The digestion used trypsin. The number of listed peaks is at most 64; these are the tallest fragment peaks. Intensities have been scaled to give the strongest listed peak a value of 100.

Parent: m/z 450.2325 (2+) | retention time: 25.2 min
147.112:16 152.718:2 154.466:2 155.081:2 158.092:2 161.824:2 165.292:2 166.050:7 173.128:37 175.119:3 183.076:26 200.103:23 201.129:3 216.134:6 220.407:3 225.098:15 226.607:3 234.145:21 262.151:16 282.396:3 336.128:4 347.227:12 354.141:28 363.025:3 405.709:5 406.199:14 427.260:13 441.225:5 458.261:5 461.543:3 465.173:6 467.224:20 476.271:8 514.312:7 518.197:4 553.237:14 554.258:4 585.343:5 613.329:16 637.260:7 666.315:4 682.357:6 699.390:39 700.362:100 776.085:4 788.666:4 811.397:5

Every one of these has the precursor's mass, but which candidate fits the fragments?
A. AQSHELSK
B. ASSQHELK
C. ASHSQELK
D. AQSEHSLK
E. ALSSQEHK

Answer: A
Looking at matched b and y ions, we get 9 for A, 1 for B, 1 for C, 6 for D and 1 for E.

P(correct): 0.99
Explained peaks: y1 (147.112), y2 (234.145), y3 (347.227), y4 (476.271), y5 (613.329), y6 (700.362), b2 (200.103), b5 (553.237), b6 (666.315), y2-18 (216.134), y4-18 (458.261), y6-18 (682.357), y7-17 (811.397), y7-18^2+ (405.709), y7-17^2+ (406.199), b2-17 (183.076), prec-18^2+ (441.225), internal SH (225.098), internal SHE-18 (336.128), internal SHE (354.141), internal SHEL (467.224)